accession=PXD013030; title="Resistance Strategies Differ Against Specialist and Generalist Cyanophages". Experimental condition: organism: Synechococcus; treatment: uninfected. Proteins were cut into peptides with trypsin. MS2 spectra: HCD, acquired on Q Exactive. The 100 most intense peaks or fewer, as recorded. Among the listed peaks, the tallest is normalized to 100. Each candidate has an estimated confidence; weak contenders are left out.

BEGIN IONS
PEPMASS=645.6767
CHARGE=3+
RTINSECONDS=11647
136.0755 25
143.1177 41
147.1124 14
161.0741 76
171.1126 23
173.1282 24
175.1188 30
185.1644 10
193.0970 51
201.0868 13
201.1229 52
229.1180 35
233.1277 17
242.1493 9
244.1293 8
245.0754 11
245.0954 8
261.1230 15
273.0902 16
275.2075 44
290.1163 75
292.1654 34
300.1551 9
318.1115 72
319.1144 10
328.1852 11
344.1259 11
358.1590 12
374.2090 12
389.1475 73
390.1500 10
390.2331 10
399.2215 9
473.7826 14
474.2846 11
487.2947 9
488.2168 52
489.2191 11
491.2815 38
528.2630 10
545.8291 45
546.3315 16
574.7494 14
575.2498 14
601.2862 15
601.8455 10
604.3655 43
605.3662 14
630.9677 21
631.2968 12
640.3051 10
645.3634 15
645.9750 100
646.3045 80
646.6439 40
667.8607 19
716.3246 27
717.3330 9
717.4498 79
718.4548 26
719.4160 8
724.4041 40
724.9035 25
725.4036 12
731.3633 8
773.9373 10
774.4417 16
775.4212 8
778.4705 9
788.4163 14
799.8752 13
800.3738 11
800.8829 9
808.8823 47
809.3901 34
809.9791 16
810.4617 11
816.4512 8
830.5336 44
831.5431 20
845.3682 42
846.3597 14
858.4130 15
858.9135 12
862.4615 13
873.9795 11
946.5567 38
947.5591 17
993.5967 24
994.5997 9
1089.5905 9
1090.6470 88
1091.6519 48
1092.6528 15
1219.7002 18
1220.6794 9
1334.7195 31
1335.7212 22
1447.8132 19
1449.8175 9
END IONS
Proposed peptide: [+57.0215]-MEAVLDEPYILLTDKK
Probability correct: 60%
Runners-up: M[+57.0215]EAVLDEPYILLTDKK - 30%
Measured neutral mass: 1934.008 Da
Fragment matches under the best match: 136.0755 is Imm-Y, 143.1177 is internal-AV-CO, 147.1124 is y1, 161.0741 is a1, 171.1126 is internal-AV, 201.0868 is internal-EA, 201.1229 is internal-LD-CO, 229.1180 is internal-LD, 233.1277 is internal-PY-CO, 244.1293 is internal-DK, 245.0754 is internal-DE, 261.1230 is internal-PY, 275.2075 is y2, 290.1163 is a2, 300.1551 is internal-EAV, 318.1115 is b2, 319.1144 is b2 isotope, 328.1852 is internal-VLD, 358.1590 is internal-LDE, 374.2090 is internal-PYI, 389.1475 is b3, 390.1500 is b3 isotope, 390.2331 is y3, 399.2215 is internal-AVLD, 487.2947 is internal-PYIL, 488.2168 is b4, 489.2191 is b4 isotope, 491.2815 is y4, 545.8291 is y9^2+, 546.3315 is y9^2+ isotope, 604.3655 is y5, 605.3662 is y5 isotope, 667.8607 is y11^2+, 716.3246 is b6, 717.3330 is b6 isotope, 717.4498 is y6, 718.4548 is y6 isotope, 724.4041 is y12^2+, 724.9035 is y12^2+ isotope, 725.4036 is y12^2+ 2nd isotope, 773.9373 is y13^2+, 774.4417 is y13^2+ isotope, 830.5336 is y7, 831.5431 is y7 isotope, 845.3682 is b7, 873.9795 is y15^2+, 993.5967 is y8, 994.5997 is y8 isotope, 1090.6470 is y9, 1091.6519 is y9 isotope, 1092.6528 is y9 2nd isotope, 1219.7002 is y10, 1334.7195 is y11, 1335.7212 is y11 isotope, 1447.8132 is y12